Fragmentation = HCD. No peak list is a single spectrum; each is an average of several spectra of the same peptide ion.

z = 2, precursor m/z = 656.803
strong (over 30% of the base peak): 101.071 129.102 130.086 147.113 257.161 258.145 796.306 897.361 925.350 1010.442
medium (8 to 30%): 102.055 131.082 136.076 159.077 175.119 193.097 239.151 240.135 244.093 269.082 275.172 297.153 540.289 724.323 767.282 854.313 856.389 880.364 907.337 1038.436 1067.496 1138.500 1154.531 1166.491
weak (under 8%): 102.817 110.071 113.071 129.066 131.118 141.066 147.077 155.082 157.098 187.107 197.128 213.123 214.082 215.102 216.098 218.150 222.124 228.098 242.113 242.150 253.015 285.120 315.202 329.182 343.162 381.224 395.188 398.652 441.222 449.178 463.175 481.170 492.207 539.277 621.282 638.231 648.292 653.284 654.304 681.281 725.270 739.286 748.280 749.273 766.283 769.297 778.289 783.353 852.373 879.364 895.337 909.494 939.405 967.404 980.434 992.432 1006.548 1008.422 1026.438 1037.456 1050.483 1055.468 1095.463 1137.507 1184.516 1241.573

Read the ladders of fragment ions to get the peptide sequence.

The precursor sits at m/z 656.803 with charge 2+, so the neutral mass is 1311.591 Da.

Reading the y ions from the C-terminus, with water plus a proton (19.018) as the start:
y1 147.113: +128.095 = K
y2 275.172: +128.059 = Q
y ion 783.353: +508.181 = a gap, not read here
y ion 1067.496: +284.143 = a gap (could be F + H, or Q + R, in either order)
y ion 1154.531: +87.035 = S
y ion 1241.573: +87.042 = S
From the last y ion up to MH+: 71.03 = A

Reading the b ions from the N-terminus, with a proton (1.007) as the start:
b2 159.077: +158.070 = a gap (could be A + S, or G + T, in either order)
b ion 681.281: +522.204 = a gap, not read here
b ion 796.306: +115.025 = D
b ion 925.350: +129.044 = E
b ion 1038.436: +113.086 = L/I
b ion 1166.491: +128.055 = Q
Subtract the last b ion from the whole peptide (MH+, less water): 128.10 = K

Across the two ladders, b 681.281 to the complement of y 783.353: 151.03 = E(+21.98)

From these steps alone: ASS<gap 284.143>E(+21.98)DELQK. L = Leu or Ile.

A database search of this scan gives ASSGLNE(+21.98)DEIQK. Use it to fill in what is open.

284.143 = GLN (calculated 284.148)
Whole peptide: calculated 1311.592 Da, measured 1311.591.

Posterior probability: 99%
Interpreted peaks: imm(Q) (101.07); imm(E) (102.06); y1-H2O (129.10); y1-NH3 (130.09); a2 (131.08); b2-H2O (141.07); y1 (147.11); b2 (159.08); b3-H2O (228.10); internal IQ (242.15); y2-H2O (257.16); y2-NH3 (258.15); y2 (275.17); b4-H2O (285.12); y11++ (621.28); parent-NH3++ (648.29); a7 (653.28); b7 (681.28); b8-H2O (778.29); y6 (783.35); b8 (796.31); y7-NH3 (880.36); a9 (897.36); b9-H2O (907.34); b9 (925.35); a10 (1010.44); b10 (1038.44); y9-NH3 (1050.48); y9 (1067.50); y10-NH3 (1137.51); a11 (1138.50); y10 (1154.53); b11 (1166.49); y11 (1241.57)